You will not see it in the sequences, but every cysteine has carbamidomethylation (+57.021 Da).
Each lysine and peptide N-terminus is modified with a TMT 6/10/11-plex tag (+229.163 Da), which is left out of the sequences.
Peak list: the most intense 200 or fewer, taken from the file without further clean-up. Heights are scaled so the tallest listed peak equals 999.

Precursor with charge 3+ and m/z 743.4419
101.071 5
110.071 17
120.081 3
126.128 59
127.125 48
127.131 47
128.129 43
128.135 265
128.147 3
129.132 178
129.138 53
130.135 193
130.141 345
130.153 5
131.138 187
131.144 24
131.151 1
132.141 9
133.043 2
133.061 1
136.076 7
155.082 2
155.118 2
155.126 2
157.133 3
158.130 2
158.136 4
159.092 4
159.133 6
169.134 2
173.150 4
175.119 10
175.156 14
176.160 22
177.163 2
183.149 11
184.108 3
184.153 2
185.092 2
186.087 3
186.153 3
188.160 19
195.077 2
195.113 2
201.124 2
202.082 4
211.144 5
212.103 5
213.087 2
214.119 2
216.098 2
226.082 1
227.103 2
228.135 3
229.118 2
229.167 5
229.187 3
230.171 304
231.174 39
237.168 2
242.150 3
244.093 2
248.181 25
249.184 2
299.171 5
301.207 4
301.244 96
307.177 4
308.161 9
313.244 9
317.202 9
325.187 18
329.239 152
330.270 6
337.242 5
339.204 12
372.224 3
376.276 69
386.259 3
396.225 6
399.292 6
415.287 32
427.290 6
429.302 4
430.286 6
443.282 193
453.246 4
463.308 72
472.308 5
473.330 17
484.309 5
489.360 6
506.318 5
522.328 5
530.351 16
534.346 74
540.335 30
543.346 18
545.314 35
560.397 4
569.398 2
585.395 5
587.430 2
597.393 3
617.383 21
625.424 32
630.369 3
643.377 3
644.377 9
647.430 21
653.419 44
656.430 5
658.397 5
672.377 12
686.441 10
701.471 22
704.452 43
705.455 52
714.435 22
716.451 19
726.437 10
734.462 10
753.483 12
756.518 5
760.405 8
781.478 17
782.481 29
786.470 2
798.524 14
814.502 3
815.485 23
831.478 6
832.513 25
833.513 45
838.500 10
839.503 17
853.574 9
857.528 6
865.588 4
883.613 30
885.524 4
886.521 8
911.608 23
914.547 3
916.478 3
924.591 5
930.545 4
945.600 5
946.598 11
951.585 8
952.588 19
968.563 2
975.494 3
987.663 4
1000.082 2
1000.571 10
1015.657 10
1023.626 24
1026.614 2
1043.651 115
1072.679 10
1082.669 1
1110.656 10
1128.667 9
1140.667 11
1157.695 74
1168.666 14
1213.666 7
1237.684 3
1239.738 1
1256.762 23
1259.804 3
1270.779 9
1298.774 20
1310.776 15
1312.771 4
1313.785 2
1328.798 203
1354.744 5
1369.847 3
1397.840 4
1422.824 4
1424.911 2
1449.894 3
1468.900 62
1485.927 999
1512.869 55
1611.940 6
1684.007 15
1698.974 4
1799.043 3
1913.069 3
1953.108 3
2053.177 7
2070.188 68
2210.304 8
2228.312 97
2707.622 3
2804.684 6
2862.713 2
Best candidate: SLDIKGPEVDVSGPK
Est. probability: 0.90
Other contenders: none in contention
Monoisotopic mass: 2227.3032 Da
Precursor error: +0.3 ppm
Intensity explained: 40%
Backbone bonds with an ion: 13 of 14
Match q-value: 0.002
Protein's organism: Homo sapiens
Specificity: one end was not made by the enzyme
Order not shown by the fragments: P7-E8
Peak assignments: 376.276 y1 +K, 473.330 y2 +P, 237.168 y2^2+, 530.351 y3 +G, 617.383 y4 +S, 716.451 y5 +V, 831.478 y6 +D, 930.545 y7 +V, 1213.666 y10 +GPE, 1684.007 y12 +IK, 1799.043 y13 +D, 317.202 b1 +S, 430.286 b2 +L, 545.314 b3 +D, 658.397 b4 +I, 1015.657 b5 +K, 1072.679 b6 +G, 1298.774 b8 +PE, 1397.840 b9 +V, 1512.869 b10 +D, 1611.940 b11 +V, 1698.974 b12 +S, 987.663 a5, 1270.779 a8, 1369.847 a9, 2228.312 prec, 230.171 intact tag, 126.128 reporter ion, 127.125 reporter ion, 127.131 reporter ion, 128.129 reporter ion, 128.135 reporter ion, 129.132 reporter ion, 129.138 reporter ion, 130.135 reporter ion, 130.141 reporter ion, 131.138 reporter ion, 131.144 reporter ion, 131.151 reporter ion, 132.141 reporter ion iso1, 231.174 intact tag iso1

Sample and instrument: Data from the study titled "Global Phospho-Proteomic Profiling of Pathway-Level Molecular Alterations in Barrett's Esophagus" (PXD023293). Organism(s): Homo sapiens. Sample details: material: esophageal biopsy; multiplexed: Barrett's esophagus, paired adjacent normal and non-Barrett's control biopsies. The peptides come from proteins digested with trypsin. Data acquired on Q Exactive HF-X. Processing: isotope clusters collapsed and converted to charge 1; other peaks left as measured.